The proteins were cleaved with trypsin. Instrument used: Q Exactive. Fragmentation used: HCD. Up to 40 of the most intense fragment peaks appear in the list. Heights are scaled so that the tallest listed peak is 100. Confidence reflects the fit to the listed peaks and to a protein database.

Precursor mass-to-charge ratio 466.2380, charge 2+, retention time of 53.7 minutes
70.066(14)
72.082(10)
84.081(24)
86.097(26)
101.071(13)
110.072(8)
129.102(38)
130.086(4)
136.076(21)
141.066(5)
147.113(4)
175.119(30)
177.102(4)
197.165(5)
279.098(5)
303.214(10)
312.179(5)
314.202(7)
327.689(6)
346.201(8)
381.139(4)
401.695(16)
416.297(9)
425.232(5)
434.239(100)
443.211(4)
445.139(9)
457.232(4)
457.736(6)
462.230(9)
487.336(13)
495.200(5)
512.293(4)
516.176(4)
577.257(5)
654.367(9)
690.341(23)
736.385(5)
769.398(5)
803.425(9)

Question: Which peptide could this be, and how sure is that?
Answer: (pyro)-QEGM(ox)ALKR
Conf.: 99%

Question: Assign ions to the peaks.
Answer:
84.081	Imm-K-NH3
86.097	Imm-L/I
101.071	Imm-Q
175.119	y1+
303.214	y2+
314.202	y6-CH4SO++
346.201	y6++
381.139	b4-CH4SO+
416.297	y3+
434.239	precursor-CH4SO++
445.139	b4+
457.232	precursor-H2O++
487.336	y4+
516.176	b5+

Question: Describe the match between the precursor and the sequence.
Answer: m/z (calc) = 466.2369; error = +2.3 ppm.

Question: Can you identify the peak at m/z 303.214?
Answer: m/z 303.214 is assigned as y2+, that is, the last 2 residues (KR), charge 1+.

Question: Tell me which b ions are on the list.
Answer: b4 and b5.